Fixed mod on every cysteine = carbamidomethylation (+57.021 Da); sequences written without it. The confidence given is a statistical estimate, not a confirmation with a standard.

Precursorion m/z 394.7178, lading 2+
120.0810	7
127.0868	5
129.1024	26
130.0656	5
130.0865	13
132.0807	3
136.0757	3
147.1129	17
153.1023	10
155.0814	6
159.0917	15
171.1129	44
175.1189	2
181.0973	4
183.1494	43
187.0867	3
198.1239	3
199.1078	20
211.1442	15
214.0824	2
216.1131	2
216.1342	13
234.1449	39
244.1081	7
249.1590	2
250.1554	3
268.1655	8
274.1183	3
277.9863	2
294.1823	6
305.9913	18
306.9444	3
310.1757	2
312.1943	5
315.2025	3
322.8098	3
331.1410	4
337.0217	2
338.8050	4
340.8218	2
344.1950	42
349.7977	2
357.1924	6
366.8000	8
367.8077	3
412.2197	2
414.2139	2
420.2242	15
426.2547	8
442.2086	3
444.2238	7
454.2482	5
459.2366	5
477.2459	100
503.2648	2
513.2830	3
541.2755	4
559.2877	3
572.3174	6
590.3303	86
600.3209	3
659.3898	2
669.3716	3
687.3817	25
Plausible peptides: {"TPLGWSK": "99%"}
Formula: C37H57N9O10
Matched intensity: 81%
Backbone bonds with an ion: 6 of 6
Source protein: Spermatogenesis-associated protein 24 (SPATA24, Q86W54)
Species: Homo sapiens
Measured neutral mass: 787.421 Da
Order taken from the database: none
Matched peaks:
120.0810	7 "?"
127.0868	5 "?"
129.1024	26 "y1-18"
130.0656	5 "?"
130.0865	13 "y1-17"
132.0807	3 "?"
136.0757	3 "?"
147.1129	17 "y1"
153.1023	10 "?"
155.0814	6 "?"
159.0917	15 "imm W"
171.1129	44 "a2"
175.1189	2 "?"
181.0973	4 "b2-18"
183.1494	43 "int(PL-28)"
187.0867	3 "?"
198.1239	3 "?"
199.1078	20 "b2"
211.1442	15 "int(PL)"
214.0824	2 "?"
216.1131	2 "int(GW-28)"
216.1342	13 "y2-18"
234.1449	39 "y2"
244.1081	7 "int(GW)"
249.1590	2 "?"
250.1554	3 "?"
268.1655	8 "int(PLG)"
274.1183	3 "int(WS)"
277.9863	2 "?"
294.1823	6 "b3-18"
305.9913	18 "?"
306.9444	3 "?"
310.1757	2 "?"
312.1943	5 "b3"
315.2025	3 "?"
322.8098	3 "?"
331.1410	4 "int(GWS)"
337.0217	2 "?"
338.8050	4 "?"
340.8218	2 "?"
344.1950	42 "y6(2+)"
349.7977	2 "?"
357.1924	6 "int(LGW)"
366.8000	8 "?"
367.8077	3 "?"
412.2197	2 "?"
414.2139	2 "?"
420.2242	15 "y3"
426.2547	8 "?"
442.2086	3 "?"
444.2238	7 "int(LGWS)"
454.2482	5 "int(PLGW)"
459.2366	5 "y4-18"
477.2459	100 "y4"
503.2648	2 "?"
513.2830	3 "?"
541.2755	4 "int(PLGWS)"
559.2877	3 "?"
572.3174	6 "y5-18"
590.3303	86 "y5"
600.3209	3 "?"
659.3898	2 "?"
669.3716	3 "y6-18"
687.3817	25 "y6"

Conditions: Material from Homo sapiens was analysed. The fragmentation method was HCD.